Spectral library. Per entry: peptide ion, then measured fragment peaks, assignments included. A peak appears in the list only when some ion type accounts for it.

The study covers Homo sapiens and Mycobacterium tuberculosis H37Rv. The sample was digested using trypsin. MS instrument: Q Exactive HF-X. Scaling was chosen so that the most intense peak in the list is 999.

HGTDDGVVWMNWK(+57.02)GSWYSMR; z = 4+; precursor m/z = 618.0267
```
1371.623,167 = y(10);
1257.581,142 = y(9);
1071.503,374 = y(8);
886.386,982 = y(7);
844.876,156 = y(12)(2+);
829.366,145 = y(6);
781.346,418 = b(8);
751.835,289 = y(11)(2+);
742.334,125 = y(5);
686.317,206 = y(10)(2+);
682.278,924 = b(7);
664.265,157 = b(7)-18;
654.283,302 = a(7);
629.294,129 = y(9)(2+);
583.209,681 = b(6);
565.199,158 = b(6)-18;
556.254,207 = y(4);
536.255,110 = y(8)(2+);
526.190,88 = b(5);
508.177,88 = b(5)-18;
432.169,114 = internal-WMN;
411.162,109 = b(4);
393.190,206 = y(3);
286.154,186 = internal-VW;
258.160,101 = internal-VW-28;
246.090,108 = internal-MN;
195.088,103 = b(2);
175.119,174 = y(1);
159.091,999 = immonium W;
136.076,231 = immonium Y;
110.071,245 = immonium H;
104.053,132 = immonium M
```
How sure: high, 90%

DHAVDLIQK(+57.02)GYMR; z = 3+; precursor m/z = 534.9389
```
1180.612,118 = y(9);
1065.583,69 = y(8);
952.499,175 = y(7);
839.415,712 = y(6);
822.389,254 = y(6)-17;
764.389,125 = b(7);
711.357,602 = y(5);
675.860,85 = y(11)(2+);
651.307,611 = b(6);
640.340,72 = y(10)(2+);
633.294,140 = b(6)-18;
623.311,86 = a(6);
590.806,120 = y(9)(2+);
538.223,463 = b(5);
533.293,91 = y(8)(2+);
526.242,861 = y(4);
520.213,134 = b(5)-18;
496.931,114 = y(12)(3+) 13C;
496.595,75 = y(12)(3+);
476.753,90 = y(7)(2+);
469.222,76 = y(3);
423.196,154 = b(4);
411.700,149 = y(6)-17(2+);
399.221,93 = internal-AVDL;
356.183,114 = y(5)(2+);
324.128,366 = b(3);
306.158,68 = y(2);
306.118,115 = b(3)-18;
286.138,269 = internal-AVD;
253.092,999 = b(2);
235.081,86 = b(2)-18;
229.117,97 = internal-DL;
225.097,290 = a(2);
201.122,85 = internal-DL-28;
175.118,279 = y(1);
171.112,109 = internal-AV;
143.117,189 = internal-AV-28;
136.075,212 = immonium Y;
110.071,284 = immonium H;
101.071,242 = immonium Q
```
How sure: high, 90%